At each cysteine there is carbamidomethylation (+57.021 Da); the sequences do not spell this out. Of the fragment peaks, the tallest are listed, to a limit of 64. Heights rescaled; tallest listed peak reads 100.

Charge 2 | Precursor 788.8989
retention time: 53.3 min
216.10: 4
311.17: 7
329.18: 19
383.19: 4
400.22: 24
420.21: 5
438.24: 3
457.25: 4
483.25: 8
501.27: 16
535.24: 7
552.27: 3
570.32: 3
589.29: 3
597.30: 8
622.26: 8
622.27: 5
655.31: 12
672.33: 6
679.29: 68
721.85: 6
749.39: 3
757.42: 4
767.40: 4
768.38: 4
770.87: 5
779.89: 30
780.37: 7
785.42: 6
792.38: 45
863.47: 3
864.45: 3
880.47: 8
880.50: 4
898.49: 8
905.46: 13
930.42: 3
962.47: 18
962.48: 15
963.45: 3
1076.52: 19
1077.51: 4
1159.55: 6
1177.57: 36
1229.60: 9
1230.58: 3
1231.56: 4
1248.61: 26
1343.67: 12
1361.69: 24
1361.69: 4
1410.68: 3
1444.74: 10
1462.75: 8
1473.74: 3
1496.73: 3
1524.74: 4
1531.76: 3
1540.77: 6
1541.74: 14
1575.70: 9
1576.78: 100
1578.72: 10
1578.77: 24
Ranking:
- NTLATNGLLGSN[+0.9840]GDTK - near certain
Elemental formula: C64H109N19O27; Calculated monoisotopic mass: 1575.7740 Da; Precursor mass error: +5.8 ppm; Backbone bonds with an ion: 12 of 15; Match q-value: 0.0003; Order not shown by the fragments: G13-K16
Assigned peaks: prec (1576.78) | y(7) (679.29) | y(8) (792.38) | y(12) (1177.57) | prec-H2O^2 (779.89) | y(13) (1248.61) | b(4) (400.22) | b(3) (329.18) | y(11) (1076.52) | b(5) (501.27) | y(10) (962.48) | y(9) (905.46) | y(14)-H2O (1343.67) | b(7)-NH3 (655.31) | y(15)-H2O (1444.74) | b(9) (898.49) | y(15) (1462.75) | b(5)-H2O (483.25) | b(6)-H2O (597.30) | y(5) (535.24) | b(3)-H2O (311.17) | b(7) (672.33) | b(8) (785.42) | y(12)-H2O (1159.55) | y(6) (622.27) | y(4) (420.21) | a(8) (757.42) | b(8)-NH3 (768.38) | b(4)-NH3 (383.19) | b(9)-H2O (880.50) | b(8)-H2O (767.40) | y(14) (1361.69) | b(2) (216.10) | y(12)^2 (589.29)

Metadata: The protein sample was treated with trypsin for digestion. Instrument used: timsTOF HT.